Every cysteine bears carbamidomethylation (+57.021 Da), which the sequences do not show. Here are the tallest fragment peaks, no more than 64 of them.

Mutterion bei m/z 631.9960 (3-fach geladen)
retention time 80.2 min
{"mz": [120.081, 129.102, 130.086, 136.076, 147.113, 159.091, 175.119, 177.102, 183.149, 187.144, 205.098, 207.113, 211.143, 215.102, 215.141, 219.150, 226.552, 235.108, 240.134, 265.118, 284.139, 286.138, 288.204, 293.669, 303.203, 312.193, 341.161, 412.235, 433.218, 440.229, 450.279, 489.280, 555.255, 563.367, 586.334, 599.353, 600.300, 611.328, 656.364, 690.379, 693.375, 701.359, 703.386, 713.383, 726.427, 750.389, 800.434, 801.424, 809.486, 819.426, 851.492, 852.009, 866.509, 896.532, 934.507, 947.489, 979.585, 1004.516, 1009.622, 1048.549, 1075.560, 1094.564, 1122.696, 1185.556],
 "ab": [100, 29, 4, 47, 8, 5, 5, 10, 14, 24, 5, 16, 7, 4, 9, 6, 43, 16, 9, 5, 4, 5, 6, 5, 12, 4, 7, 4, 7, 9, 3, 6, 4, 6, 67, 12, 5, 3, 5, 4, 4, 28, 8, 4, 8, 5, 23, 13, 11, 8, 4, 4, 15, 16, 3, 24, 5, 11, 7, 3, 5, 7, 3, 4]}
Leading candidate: YAIKVDEAGFVDPWGVK
Confidence: almost certain
Theoretical neutral mass: 1892.9672 Da; Mass error: -0.6 ppm; Explained intensity: 62%; Bonds covered: 11 of 16; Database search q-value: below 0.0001; Protein: Uncharacterized protein (Ferpe_1343, H9UD27); Position in protein: 776-792; Peptide ends: one end was not made by the enzyme; Order not fixed by the main ion series: Y1-A2, I3-D6, G15-V16
Peak identities: imm. F (120.081), y1-H2O (129.102), y1-NH3 (130.086), imm. Y (136.076), y1 (147.113), imm. W (159.091), GF-CO internal (177.102), GF internal (205.098), a2 (207.113), VD internal (215.102), b2 (235.108), PW internal (284.139), y5 2+ (293.669), y3 (303.203), PWG internal (341.161), PWGV internal (440.229), y4 (489.280), y5 (586.334), b6 (690.379), y6 (701.359), y7 (800.434), b7-H2O (801.424), b7 (819.426), b9 (947.489), y9 (1004.516), y10 (1075.560), b10 (1094.564)

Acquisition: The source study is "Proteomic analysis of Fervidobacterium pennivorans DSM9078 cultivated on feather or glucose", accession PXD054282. The sample material stems from Fervidobacterium pennivorans DSM 9078. Recorded for this sample: strain: DSM 9078; genome: CP003260. Enzyme used for proteolysis: trypsin. MS used: Orbitrap Exploris 480.